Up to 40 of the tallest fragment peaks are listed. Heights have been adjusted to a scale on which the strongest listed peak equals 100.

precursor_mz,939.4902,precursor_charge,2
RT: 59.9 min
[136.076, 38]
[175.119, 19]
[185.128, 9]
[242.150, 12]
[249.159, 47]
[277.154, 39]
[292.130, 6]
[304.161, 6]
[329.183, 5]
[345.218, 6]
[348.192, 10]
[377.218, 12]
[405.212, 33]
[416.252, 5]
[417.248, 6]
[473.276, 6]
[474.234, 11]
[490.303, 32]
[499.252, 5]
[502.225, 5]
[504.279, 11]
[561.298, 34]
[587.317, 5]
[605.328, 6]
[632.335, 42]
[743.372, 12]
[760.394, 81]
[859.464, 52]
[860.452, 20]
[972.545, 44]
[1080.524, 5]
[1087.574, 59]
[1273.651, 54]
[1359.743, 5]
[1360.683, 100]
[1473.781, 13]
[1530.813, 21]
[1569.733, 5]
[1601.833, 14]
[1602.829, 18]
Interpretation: YLAGLSWDLVQAGSIER
ID confidence: very strong, 99%
Mods: none; Formula: C85H132N22O26; Theoretical neutral mass: 1876.9683 Da; Protein match: Tigger transposable element-derived protein 5 (TIGD5, Q53EQ6); Observed mass: 1876.966 Da; Order taken from the database: Y1-L2
What each peak is:
- 175.12: y1
- 304.16: y2
- 417.25: y3
- 504.28: y4
- 561.30: y5
- 632.34: y6
- 760.39: y7
- 859.46: y8
- 972.55: y9
- 1087.57: y10
- 1273.65: y11
- 1360.68: y12
- 1473.78: y13
- 1601.83: y15
- 277.15: b2
- 348.19: b3
- 405.21: b4
- 605.33: b6
- 743.37: y7-NH3
- 587.32: b6-H2O
- 249.16: a2
- 377.22: a4
- 185.13: int(LA)
- 242.15: int(LAG)
- 329.18: int(AGLS)
- 502.23: int(LSWD)
- 136.08: imm Y
- 1602.83: y15 iso1

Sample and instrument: The sample originates from Homo sapiens. Fragmentation method: HCD.